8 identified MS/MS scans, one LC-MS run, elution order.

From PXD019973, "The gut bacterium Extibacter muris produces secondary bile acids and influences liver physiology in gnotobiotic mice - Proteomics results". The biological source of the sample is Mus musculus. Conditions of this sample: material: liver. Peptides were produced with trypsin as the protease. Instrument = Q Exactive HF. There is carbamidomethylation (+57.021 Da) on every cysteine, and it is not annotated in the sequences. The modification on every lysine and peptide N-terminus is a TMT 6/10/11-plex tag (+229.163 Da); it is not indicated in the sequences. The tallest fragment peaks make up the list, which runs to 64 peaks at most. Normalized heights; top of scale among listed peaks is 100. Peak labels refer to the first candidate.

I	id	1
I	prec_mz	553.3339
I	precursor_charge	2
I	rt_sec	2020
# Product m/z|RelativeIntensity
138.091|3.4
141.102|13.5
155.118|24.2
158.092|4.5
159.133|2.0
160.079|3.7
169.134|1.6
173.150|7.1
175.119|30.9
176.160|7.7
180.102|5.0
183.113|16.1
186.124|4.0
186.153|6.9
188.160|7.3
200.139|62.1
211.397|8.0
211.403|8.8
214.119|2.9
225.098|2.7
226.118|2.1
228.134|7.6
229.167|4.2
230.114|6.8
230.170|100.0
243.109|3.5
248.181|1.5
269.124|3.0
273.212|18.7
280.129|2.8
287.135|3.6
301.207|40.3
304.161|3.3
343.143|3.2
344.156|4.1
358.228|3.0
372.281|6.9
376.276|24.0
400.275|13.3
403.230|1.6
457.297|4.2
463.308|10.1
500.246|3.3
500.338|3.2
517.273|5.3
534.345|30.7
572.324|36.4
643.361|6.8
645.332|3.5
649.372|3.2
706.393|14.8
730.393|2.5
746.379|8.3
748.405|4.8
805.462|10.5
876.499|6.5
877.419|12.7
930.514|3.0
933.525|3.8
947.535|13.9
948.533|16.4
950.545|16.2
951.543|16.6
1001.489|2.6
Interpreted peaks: 376.276 y1; 463.308 y2; 534.345 y3; 649.372 y4; 706.393 y5; 805.462 y6; 403.230 y6(2+); 301.207 b1; 400.275 b2; 457.297 b3; 572.324 b4; 643.361 b5; 730.393 b6; 273.212 a1; 372.281 a2; 230.170 intact tag
Top candidate: AVGDASK
Probability correct: 0.99
Lower-ranked matches: none in contention

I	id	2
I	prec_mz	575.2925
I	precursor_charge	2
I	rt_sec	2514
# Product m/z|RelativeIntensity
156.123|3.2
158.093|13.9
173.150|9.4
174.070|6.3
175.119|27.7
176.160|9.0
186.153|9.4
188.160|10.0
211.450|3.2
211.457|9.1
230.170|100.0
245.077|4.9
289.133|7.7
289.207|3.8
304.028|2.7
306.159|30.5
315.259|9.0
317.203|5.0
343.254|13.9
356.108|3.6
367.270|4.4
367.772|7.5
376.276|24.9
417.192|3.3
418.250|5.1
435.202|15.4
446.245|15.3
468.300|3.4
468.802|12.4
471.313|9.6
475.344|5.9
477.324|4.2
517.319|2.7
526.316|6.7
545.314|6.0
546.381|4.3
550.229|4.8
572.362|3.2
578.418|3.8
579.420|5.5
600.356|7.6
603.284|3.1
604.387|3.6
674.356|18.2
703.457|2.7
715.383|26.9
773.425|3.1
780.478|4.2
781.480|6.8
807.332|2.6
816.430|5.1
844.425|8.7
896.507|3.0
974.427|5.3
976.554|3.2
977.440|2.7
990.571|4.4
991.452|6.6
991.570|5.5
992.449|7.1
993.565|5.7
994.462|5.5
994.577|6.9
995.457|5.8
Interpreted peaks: 175.119 y1; 306.159 y2; 435.202 y3; 550.229 y4; 807.332 y6; 343.254 b1; 471.313 b2; 600.356 b3; 715.383 b4; 844.425 b5; 158.093 y1-NH3; 289.133 y2-NH3; 417.192 y3-H2O; 315.259 a1; 572.362 a3; 816.430 a5; 230.170 intact tag
Top candidate: LQEDEMR
Probability correct: 0.99
Lower-ranked matches: none in contention

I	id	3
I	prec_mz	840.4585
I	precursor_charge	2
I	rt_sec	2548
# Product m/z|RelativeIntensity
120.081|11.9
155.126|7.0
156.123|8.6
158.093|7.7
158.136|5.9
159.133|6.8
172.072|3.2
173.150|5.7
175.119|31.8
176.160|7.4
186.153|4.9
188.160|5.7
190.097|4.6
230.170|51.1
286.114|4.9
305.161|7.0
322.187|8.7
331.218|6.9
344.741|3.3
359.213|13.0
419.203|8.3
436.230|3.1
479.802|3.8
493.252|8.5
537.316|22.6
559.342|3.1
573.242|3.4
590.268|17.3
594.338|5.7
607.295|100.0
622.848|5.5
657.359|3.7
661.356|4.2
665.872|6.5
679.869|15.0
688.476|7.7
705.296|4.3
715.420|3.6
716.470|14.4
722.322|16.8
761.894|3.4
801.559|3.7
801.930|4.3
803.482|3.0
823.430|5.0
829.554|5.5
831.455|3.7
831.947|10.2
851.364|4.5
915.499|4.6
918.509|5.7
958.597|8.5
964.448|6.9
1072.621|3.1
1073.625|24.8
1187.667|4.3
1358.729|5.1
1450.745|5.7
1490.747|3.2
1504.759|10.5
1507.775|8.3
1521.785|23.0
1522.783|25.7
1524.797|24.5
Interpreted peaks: 175.119 y1; 322.187 y2; 436.230 y3; 493.252 y4; 607.295 y5; 722.322 y6; 851.364 y7; 964.448 y8; 661.356 y9(2+); 359.213 b1; 716.470 b2; 829.554 b3; 958.597 b4; 1073.625 b5; 537.316 b5(2+); 1187.667 b6; 594.338 b6(2+); 622.848 b7(2+); 1358.729 b8; 679.869 b8(2+); 158.093 y1-NH3; 305.161 y2-NH3; 419.203 y3-NH3; 590.268 y5-NH3; 705.296 y6-NH3; 331.218 a1; 688.476 a2; 801.559 a3; 831.455 parent-H2O(2+); 831.947 parent-NH3(2+); 172.072 internal NG; 286.114 internal NGN; 715.420 internal KIED; 120.081 imm. F; 230.170 intact tag
Top candidate: EKIEDNGNFR
Probability correct: 0.99
Lower-ranked matches: none in contention

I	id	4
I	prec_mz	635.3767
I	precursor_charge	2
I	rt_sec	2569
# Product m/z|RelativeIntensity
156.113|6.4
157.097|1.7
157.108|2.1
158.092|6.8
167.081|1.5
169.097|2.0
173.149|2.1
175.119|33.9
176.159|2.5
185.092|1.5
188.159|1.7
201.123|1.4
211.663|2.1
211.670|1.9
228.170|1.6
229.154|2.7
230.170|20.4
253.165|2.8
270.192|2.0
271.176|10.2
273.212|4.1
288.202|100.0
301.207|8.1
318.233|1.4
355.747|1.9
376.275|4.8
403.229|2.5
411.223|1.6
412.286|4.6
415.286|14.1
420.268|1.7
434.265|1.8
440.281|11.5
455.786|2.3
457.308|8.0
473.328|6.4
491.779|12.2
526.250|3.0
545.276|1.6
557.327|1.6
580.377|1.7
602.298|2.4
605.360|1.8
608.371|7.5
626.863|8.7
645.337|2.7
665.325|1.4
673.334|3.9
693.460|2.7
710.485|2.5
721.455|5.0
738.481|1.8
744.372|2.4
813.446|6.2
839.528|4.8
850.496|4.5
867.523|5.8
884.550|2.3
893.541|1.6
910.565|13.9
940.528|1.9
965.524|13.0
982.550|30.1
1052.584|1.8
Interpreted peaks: 175.119 y1; 288.202 y2; 403.229 y3; 813.446 y7; 301.207 b1; 457.308 b2; 738.481 b5; 867.523 b6; 434.265 b6(2+); 982.550 b7; 491.779 b7(2+); 157.108 y1-H2O; 158.092 y1-NH3; 270.192 y2-H2O; 271.176 y2-NH3; 440.281 b2-NH3; 608.371 b4-NH3; 721.455 b5-NH3; 850.496 b6-NH3; 965.524 b7-NH3; 273.212 a1; 710.485 a5; 839.528 a6; 626.863 parent-NH3(2+); 169.097 internal PA; 411.223 internal PALE; 526.250 internal PALED; 230.170 intact tag
Top candidate: ARPALEDLR
Probability correct: 0.99
Lower-ranked matches: none in contention

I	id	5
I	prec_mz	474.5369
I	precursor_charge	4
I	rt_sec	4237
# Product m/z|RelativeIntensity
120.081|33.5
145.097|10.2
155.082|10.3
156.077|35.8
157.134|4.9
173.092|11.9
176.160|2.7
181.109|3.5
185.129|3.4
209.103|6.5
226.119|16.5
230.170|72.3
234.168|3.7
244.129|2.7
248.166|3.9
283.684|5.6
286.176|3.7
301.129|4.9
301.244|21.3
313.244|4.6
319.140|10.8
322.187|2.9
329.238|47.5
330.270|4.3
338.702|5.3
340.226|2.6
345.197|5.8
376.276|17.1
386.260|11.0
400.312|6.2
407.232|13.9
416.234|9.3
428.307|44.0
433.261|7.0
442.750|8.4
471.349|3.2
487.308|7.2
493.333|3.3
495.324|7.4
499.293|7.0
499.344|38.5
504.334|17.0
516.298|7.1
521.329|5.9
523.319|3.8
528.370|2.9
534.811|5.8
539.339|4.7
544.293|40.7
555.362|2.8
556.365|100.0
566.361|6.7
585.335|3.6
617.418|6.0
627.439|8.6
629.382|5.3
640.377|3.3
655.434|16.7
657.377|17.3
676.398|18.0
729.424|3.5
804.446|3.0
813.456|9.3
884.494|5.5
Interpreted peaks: 156.077 y1; 319.140 y2; 676.398 y3; 338.702 y3(2+); 813.456 y4; 407.232 y4(2+); 884.494 y5; 442.750 y5(2+); 499.293 y6(2+); 534.811 y7(2+); 585.335 y8(2+); 329.238 b1; 428.307 b2; 499.344 b3; 556.365 b4; 655.434 b5; 301.129 y2-H2O; 301.244 a1; 400.312 a2; 471.349 a3; 528.370 a4; 627.439 a5; 145.097 internal AT-CO; 155.082 internal AT-H2O; 157.134 internal AL-CO; 173.092 internal AT; 181.109 internal AH-CO; 185.129 internal AL; 209.103 internal AH; 226.119 internal ATA-H2O; 244.129 internal ATA; 286.176 internal TAL; 322.187 internal LAH; 493.333 internal KY-CO; 495.324 internal HK; 521.329 internal KY; 566.361 internal AHK; 729.424 internal AHKY; 230.170 intact tag
Top candidate: VVAGVATALAHKYH
Probability correct: 0.99
Lower-ranked matches: none in contention
Apparently also in the isolation window: DAQLFIQK, 3+, precursor 474.29. Ions: 376.276 y1; 416.234 b2; 504.334 y2; 544.293 b3; 617.418 y3; 657.377 b4; 804.446 b5

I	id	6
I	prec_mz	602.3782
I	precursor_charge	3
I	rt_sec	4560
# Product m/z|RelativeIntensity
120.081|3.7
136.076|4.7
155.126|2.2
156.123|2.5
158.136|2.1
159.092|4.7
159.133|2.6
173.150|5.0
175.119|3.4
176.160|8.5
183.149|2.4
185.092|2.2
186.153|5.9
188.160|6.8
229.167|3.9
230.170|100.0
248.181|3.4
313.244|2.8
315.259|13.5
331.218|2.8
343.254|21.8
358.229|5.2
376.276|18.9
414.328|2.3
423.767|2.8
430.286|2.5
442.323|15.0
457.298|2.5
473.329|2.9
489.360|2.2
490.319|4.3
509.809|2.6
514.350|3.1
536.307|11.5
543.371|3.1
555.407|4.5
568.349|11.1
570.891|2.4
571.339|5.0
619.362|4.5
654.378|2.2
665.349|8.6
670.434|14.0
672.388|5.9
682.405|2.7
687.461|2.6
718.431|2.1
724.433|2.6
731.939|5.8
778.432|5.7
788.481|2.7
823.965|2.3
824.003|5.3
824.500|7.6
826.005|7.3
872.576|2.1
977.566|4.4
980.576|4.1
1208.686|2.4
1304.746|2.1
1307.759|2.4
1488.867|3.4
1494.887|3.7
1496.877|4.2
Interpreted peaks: 376.276 y1; 536.307 y2; 665.349 y3; 778.432 y4; 568.349 y5(2+); 682.405 y7(2+); 731.939 y8(2+); 343.254 b1; 442.323 b2; 555.407 b3; 670.434 b4; 514.350 b5(2+); 570.891 b6(2+); 315.259 a1; 414.328 a2; 230.170 intact tag
Top candidate: IVLDKLECK
Probability correct: 0.99
Lower-ranked matches: none in contention

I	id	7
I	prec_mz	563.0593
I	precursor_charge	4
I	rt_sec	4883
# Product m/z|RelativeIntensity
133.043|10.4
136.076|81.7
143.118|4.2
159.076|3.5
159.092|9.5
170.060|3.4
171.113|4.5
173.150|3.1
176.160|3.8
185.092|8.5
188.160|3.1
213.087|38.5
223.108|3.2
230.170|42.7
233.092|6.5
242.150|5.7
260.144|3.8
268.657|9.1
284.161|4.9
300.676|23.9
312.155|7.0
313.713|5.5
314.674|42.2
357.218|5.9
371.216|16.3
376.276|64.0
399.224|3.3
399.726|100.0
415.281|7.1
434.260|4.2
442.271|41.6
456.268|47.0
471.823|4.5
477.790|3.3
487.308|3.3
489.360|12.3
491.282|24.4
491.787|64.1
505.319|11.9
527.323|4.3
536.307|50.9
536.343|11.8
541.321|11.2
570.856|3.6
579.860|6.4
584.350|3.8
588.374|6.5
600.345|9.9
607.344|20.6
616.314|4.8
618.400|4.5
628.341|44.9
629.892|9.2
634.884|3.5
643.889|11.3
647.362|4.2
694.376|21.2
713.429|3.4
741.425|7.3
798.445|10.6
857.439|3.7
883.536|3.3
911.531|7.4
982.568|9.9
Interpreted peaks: 376.276 y1; 536.307 y2; 268.657 y2(2+); 607.344 y3; 694.376 y4; 857.439 y5; 434.260 b2; 491.282 b3; 628.341 b4; 314.674 b4(2+); 741.425 b5; 371.216 b5(2+); 798.445 b6; 399.726 b6(2+); 911.531 b7; 456.268 b7(2+); 982.568 b8; 491.787 b8(2+); 541.321 b9(2+); 647.362 b11(2+); 260.144 y2-NH3(2+); 600.345 a4; 713.429 a5; 883.536 a7; 143.118 internal IG-CO; 159.076 internal SA; 171.113 internal IG; 185.092 internal PD-CO; 213.087 internal PD; 242.150 internal GIA; 312.155 internal VPD; 133.043 imm. C(cam); 136.076 imm. Y; 230.170 intact tag
Top candidate: GFGHIGIAVPDVYSACK
Probability correct: 0.99
Lower-ranked matches: none in contention

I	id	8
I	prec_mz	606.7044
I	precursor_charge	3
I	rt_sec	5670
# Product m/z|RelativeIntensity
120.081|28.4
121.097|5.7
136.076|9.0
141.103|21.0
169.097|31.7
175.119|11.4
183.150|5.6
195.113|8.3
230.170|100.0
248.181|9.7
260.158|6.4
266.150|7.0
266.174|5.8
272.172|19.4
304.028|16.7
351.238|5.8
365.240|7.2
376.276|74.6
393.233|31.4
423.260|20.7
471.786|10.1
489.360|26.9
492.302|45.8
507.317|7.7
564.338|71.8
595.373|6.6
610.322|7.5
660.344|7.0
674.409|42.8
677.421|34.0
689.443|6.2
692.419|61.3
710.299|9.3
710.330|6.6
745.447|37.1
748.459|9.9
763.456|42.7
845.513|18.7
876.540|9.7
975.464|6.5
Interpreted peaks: 376.276 y1; 507.317 y2; 564.338 y3; 677.421 y4; 748.459 y5; 845.513 y6; 423.260 y6(2+); 471.786 y7(2+); 393.233 b1; 492.302 b2; 692.419 b4; 763.456 b5; 876.540 b6; 674.409 b4-H2O; 745.447 b5-H2O; 365.240 a1; 141.103 internal PA-CO; 169.097 internal PA; 195.113 internal PP; 266.150 internal PPA; 136.076 imm. Y; 230.170 intact tag
Top candidate: YVISAIPPALGMK
Probability correct: 0.99
Lower-ranked matches: none in contention